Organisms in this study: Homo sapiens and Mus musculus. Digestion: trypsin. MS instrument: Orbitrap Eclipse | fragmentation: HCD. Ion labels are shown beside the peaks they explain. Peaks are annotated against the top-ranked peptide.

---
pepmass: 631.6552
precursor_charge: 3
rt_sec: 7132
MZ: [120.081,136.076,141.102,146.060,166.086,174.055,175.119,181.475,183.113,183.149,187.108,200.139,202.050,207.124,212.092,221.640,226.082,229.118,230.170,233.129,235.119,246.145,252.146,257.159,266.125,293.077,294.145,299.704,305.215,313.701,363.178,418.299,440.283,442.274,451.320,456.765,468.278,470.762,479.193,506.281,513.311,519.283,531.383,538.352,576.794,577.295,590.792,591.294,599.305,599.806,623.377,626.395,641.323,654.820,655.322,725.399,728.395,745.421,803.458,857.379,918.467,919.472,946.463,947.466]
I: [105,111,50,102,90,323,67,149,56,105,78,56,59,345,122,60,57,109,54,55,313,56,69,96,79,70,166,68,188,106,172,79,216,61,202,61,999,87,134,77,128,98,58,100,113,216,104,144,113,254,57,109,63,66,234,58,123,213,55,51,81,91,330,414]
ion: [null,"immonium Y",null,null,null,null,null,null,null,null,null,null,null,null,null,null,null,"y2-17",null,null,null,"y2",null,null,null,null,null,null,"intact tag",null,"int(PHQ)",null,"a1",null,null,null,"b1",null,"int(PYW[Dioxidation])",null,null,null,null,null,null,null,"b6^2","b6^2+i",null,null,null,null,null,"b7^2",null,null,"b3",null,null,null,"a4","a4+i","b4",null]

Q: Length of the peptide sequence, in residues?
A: The peptide has 12 residues.

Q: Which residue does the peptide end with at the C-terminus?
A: Leucine or isoleucine, L/I.

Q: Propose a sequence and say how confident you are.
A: [TMTpro]-YPYW[Dioxidation]PHQPIENL
Confidence in the match: 90%

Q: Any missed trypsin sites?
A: No missed sites.

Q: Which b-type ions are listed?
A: b1, b3, b4, b6 and b7.

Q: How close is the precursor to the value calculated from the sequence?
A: The expected m/z is 631.6549, making the error +0.4 ppm.